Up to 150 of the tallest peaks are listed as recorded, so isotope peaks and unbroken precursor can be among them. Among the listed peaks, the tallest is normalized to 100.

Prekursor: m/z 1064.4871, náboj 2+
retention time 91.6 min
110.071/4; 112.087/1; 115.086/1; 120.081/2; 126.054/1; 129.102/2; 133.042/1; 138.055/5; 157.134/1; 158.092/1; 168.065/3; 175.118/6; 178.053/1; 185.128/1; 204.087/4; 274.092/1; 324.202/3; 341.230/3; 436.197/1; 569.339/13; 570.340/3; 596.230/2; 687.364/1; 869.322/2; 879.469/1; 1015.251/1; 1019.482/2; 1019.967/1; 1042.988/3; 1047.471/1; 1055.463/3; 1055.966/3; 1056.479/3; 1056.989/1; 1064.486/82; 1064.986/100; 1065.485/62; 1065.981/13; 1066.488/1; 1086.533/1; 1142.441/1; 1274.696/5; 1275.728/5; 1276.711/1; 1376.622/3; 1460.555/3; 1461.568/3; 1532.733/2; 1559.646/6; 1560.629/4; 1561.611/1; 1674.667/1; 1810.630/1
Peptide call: ALRLDVGNFSWGSEC[Carbamidomethyl]C[Carbamidomethyl]TR
Match probability: 0.99
Modified residues: carbamidomethylation on C15 and carbamidomethylation on C16
Chemical formula: C89H138N28O29S2
Matched intensity: 84%
Bond coverage: 10 of 17
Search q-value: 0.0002
Measured neutral mass: 2126.960 Da
Stretches of unproven order: A1-L2, G7-F9, S10-W11, G12-E14, C16-T17
Annotated peaks:
| m/z | ion |
|---|---|
| 112.087 | imm(R-NH3) |
| 120.081 | imm(F) |
| 133.042 | imm(C(cam)) |
| 157.134 | a2 |
| 158.092 | y1-NH3 |
| 175.118 | y1 |
| 185.128 | b2 |
| 324.202 | b3-NH3 |
| 341.230 | b3 |
| 436.197 | y3 |
| 569.339 | b5 |
| 570.340 | b5 isotope |
| 596.230 | y4 |
| 869.322 | y7 |
| 1019.967 | y17-H2O^2 |
| 1055.463 | prec-H2O^2 |
| 1055.966 | prec-H2O^2 isotope |
| 1064.486 | prec^2 |
| 1064.986 | prec^2 isotope |
| 1065.485 | prec^2 2nd isotope |
| 1065.981 | prec^2 3rd isotope |
| 1142.441 | y9 |
| 1460.555 | y12 |
| 1461.568 | y12 isotope |
| 1532.733 | b14 |
| 1559.646 | y13 |
| 1674.667 | y14 |

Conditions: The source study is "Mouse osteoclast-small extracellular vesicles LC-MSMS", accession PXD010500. The sample was taken from Mus musculus. Sample details: strain: RAW264.7; material: small extracellular vesicles from maturing osteoclasts; treatment: RANKL 100 ng/mL and M-CSF 10 ng/mL; medium: alpha-MEM with 10% FBS; extract: 100,000 g pellet, tryptic digest. For digestion, trypsin was used. Data acquired on Q Exactive.